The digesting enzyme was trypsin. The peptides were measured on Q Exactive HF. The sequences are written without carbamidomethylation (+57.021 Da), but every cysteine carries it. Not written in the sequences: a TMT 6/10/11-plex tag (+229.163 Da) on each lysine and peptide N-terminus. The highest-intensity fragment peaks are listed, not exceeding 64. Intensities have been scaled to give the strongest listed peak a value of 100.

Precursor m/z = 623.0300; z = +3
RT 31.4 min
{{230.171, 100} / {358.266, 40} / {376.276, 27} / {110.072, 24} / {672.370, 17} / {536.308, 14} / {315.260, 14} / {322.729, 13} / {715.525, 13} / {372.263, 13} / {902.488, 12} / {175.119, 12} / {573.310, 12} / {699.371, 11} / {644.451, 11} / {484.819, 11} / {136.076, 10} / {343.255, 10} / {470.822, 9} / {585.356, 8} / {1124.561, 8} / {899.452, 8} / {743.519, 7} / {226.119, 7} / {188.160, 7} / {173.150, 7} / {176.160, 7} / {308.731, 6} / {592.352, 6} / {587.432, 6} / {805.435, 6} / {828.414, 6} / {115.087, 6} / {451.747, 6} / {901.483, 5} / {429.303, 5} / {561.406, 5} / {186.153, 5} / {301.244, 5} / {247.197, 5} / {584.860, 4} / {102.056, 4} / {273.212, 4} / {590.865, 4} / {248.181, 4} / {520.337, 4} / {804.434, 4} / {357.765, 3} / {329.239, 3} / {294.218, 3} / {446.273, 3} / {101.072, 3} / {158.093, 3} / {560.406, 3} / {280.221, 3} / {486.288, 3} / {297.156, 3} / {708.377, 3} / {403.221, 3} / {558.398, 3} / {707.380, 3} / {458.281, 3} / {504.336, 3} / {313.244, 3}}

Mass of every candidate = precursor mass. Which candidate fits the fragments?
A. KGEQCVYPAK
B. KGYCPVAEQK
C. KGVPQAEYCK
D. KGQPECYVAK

C - KGVPQAEYCK.

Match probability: 99%
Interpreted peaks:
m/z 376.276: y1
m/z 536.308: y2
m/z 699.371: y3
m/z 828.414: y4
m/z 899.452: y5
m/z 1124.561: y7
m/z 587.432: b1
m/z 294.218: b1^2
m/z 644.451: b2
m/z 322.729: b2^2
m/z 743.519: b3
m/z 372.263: b3^2
m/z 484.819: b5^2
m/z 520.337: b6^2
m/z 584.860: b7^2
m/z 358.266: y1-H2O
m/z 715.525: a3
m/z 297.156: int(PQA)
m/z 101.072: Imm-Q
m/z 102.056: Imm-E
m/z 136.076: Imm-Y
m/z 230.171: tag ion